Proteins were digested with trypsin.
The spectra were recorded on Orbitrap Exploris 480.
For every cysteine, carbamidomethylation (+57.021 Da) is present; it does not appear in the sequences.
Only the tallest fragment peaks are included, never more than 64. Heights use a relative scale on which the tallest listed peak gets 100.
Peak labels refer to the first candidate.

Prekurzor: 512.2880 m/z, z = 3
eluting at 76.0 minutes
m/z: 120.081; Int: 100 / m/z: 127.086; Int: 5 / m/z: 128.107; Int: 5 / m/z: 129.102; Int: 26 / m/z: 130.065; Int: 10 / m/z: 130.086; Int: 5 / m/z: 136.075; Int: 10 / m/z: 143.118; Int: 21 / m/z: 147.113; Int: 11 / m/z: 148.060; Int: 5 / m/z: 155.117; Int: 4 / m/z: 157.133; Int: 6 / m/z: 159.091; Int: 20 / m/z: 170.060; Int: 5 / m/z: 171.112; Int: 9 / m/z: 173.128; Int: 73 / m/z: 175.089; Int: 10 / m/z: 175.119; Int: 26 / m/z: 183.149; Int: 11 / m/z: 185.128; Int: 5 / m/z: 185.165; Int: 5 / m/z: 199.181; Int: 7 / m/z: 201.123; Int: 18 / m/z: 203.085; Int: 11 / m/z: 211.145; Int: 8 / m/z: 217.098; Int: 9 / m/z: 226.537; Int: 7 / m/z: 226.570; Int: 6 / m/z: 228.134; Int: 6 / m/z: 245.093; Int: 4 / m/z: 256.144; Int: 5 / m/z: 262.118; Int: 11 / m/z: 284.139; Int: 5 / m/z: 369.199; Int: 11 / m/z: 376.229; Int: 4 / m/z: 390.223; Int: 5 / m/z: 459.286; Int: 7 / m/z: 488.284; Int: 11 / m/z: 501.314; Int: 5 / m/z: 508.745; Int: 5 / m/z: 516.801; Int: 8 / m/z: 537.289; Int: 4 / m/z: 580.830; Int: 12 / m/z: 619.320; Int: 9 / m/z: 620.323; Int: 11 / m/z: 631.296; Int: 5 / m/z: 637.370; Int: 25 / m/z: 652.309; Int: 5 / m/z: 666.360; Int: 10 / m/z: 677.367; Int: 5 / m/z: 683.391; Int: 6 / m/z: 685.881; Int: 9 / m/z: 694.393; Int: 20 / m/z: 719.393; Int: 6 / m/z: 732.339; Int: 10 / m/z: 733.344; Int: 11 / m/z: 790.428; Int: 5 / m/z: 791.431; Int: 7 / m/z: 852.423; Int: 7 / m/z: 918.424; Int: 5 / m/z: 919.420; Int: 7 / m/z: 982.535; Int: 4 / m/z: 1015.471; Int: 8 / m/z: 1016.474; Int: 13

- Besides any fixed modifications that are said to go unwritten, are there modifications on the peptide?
  No modification to report.

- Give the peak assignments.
  175.119 y1
501.314 y4
459.286 y7++
516.801 y8++
580.830 y9++
637.370 y10++
694.393 y11++
262.118 b2
685.881 y11-NH3++
245.093 b2-NH3
488.284 internal-FLNI
120.081 imm F

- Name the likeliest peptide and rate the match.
  FNLQDRFLNIVR (high)
Likely co-fragmented peptide: TVAMLPWTFDGHR/3 at m/z 510.92, with b2 201.123, y3 369.199, y5 631.296, y6 732.339, y7 918.424, y8 1015.471